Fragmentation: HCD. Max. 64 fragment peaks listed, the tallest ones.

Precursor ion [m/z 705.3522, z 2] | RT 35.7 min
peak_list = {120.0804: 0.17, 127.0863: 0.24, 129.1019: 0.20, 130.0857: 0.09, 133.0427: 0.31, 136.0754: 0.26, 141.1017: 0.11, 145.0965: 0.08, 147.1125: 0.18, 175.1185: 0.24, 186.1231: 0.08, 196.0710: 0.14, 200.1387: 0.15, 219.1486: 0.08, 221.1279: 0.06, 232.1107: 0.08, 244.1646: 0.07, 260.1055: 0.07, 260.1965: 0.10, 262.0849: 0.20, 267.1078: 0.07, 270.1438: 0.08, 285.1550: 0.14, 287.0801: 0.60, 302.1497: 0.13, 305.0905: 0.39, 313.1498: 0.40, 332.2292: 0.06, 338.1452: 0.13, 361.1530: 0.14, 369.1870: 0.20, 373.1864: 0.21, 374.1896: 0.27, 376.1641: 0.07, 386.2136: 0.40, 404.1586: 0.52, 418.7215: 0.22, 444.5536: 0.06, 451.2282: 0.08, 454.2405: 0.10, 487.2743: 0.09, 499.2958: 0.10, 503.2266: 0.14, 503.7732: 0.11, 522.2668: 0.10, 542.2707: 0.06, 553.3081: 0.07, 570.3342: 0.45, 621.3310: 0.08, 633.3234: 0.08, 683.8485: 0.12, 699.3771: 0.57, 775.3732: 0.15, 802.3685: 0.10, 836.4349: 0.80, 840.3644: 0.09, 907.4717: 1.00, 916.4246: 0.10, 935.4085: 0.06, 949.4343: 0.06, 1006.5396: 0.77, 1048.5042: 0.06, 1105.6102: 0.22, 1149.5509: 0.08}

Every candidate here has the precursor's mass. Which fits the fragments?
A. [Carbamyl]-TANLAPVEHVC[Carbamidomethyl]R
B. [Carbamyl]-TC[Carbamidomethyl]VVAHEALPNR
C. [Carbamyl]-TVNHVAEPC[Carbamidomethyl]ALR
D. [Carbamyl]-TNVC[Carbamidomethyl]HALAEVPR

[Carbamyl]-TC[Carbamidomethyl]VVAHEALPNR, option B. Count of matched b and y ions: 2 for A, 18 for B, 3 for C and 2 for D.

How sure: 99%
Peaks accounted for:
133.0427: immonium C(cam)
175.1185: y1+
232.1107: int(C[Carbamidomethyl]V-CO)
260.1055: int(C[Carbamidomethyl]V)
267.1078: int(HE)
287.0801: b2-H2O+
305.0905: b2+
338.1452: int(AHE)
369.1870: y3-NH3+
376.1641: a3+
386.2136: y3+
404.1586: b3+
418.7215: y7++
451.2282: int(HEAL)
454.2405: y8++
499.2958: y4+
503.2266: b4+
503.7732: y9++
553.3081: y10++
570.3342: y5+
633.3234: y11++
699.3771: y6+
836.4349: y7+
840.3644: b7+
907.4717: y8+
1006.5396: y9+
1105.6102: y10+